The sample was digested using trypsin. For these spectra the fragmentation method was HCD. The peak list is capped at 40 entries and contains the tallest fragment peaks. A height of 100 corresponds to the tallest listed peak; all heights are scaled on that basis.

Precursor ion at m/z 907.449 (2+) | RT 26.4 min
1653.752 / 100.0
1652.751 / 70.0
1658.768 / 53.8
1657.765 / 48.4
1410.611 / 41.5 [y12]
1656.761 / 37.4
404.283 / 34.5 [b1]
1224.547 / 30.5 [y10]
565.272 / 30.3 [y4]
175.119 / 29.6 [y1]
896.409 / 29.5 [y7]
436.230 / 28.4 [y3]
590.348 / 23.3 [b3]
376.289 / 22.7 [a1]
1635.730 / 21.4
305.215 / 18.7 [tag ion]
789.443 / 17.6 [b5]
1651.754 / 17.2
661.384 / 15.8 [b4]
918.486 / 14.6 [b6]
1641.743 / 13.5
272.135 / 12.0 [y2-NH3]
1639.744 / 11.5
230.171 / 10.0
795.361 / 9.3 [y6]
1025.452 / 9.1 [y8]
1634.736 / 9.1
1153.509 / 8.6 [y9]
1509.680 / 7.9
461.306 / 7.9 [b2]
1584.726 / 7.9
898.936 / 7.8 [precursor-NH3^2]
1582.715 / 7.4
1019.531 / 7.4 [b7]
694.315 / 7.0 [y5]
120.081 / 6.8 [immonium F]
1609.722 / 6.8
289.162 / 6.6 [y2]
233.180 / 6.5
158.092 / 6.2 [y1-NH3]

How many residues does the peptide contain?
It has 13 residues.

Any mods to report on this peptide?
Yes. The peptide carries the following: a TMTpro tag on the N-terminus.

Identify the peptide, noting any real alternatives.
(tmtpro)-VGEAQETTEEFNR
Chance of being right: 99%
Other possibilities: nothing close

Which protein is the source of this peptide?
Cyclin-D1-binding protein 1 (CCNDBP1, O95273), residues 37 to 49.

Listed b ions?
b1, b2, b3, b4, b5, b6 and b7.